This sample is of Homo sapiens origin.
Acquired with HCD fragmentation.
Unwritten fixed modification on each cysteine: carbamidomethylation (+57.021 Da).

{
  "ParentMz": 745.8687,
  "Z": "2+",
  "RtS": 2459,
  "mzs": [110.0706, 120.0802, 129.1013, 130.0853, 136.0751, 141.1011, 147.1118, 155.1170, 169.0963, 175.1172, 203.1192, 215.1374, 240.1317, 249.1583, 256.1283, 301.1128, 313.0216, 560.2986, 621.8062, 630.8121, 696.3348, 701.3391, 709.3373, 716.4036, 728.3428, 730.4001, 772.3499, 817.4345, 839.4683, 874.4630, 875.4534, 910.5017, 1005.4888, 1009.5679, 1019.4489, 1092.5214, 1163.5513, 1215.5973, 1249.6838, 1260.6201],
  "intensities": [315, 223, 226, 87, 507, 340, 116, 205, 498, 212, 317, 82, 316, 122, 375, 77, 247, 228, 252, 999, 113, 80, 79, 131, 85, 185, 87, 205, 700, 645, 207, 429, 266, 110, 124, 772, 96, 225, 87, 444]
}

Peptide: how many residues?
15 residues.

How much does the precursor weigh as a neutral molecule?
1489.723 Da, where the mass equals 2 times (m/z − 1.00728).

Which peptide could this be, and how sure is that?
VMPASMGSAVNDALK
Estimated probability: 0.99

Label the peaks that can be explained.
129.1013 = y1-H2O, 130.0853 = y1-NH3, 141.1011 = internal-PA-CO, 147.1118 = y1, 169.0963 = internal-PA, 203.1192 = a2, 256.1283 = internal-PAS, 301.1128 = internal-NDA, 560.2986 = y5, 621.8062 = y13-H2O++, 630.8121 = y13++, 696.3348 = y14++, 730.4001 = y7, 817.4345 = y8, 874.4630 = y9, 1005.4888 = y10, 1092.5214 = y11, 1163.5513 = y12, 1260.6201 = y13

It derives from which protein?
Homeobox protein Meis2 (MEIS2, O14770), residues 60 to 74.

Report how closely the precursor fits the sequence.
Referenced to the computed m/z of 745.8707, the error is -2.7 ppm.

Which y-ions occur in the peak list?
y1, y5, y7, y8, y9, y10, y11, y12, y13 and y14.

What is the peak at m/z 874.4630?
The peak at m/z 874.4630 is assigned to y9, which represents the last 9 residues (GSAVNDALK), charge 1+.